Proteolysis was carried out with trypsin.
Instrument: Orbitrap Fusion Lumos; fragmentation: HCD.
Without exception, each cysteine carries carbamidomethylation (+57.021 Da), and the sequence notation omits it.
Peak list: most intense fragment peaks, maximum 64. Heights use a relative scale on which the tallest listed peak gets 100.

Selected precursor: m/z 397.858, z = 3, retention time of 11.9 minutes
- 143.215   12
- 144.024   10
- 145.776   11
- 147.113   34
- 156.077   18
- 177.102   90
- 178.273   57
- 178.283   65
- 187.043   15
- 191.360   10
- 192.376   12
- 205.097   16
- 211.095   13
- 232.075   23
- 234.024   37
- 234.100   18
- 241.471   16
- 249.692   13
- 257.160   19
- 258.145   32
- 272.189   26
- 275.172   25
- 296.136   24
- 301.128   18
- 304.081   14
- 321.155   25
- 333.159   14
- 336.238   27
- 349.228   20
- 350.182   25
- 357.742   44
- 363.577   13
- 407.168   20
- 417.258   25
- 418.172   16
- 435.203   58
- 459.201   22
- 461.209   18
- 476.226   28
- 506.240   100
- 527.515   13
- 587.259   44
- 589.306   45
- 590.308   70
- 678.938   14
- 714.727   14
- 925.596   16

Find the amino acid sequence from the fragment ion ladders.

Precursor at m/z 397.858 and 3+, hence neutral mass 1190.552 Da.

y series, read from the C-terminus, starting from water plus a proton (19.018):
y1 147.113: +128.095 = K
y2 275.172: +128.059 = Q
y3 435.203: +160.031 = C(+57.02)
y4 506.240: +71.037 = A
MH+ minus the last y ion: 685.32 = an unread stretch

We read the b series from the N-terminus, starting from a proton (1.007):
b 296.136: +295.129 = an unread stretch
b 459.201: +163.065 = Y
b 587.259: +128.058 = Q

Between the cleavages of b 587.259 and y 506.240, by the precursor mass: 99.07 = V

Together the steps give [295.129 Da]YQVACQK, with each open stretch written as its mass.

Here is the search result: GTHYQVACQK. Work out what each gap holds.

GTH weighs 295.128, for the gap of 295.129.
Peptide mass: 1190.550 Da (calculated).

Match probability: 0.99
Identified fragments:
- 506.24: y4
- 435.20: y3
- 587.26: b5
- 147.11: y1
- 258.15: y2-NH3
- 275.17: y2
- 296.14: b3
- 459.20: b4
- 257.16: y2-H2O
- 418.17: y3-NH3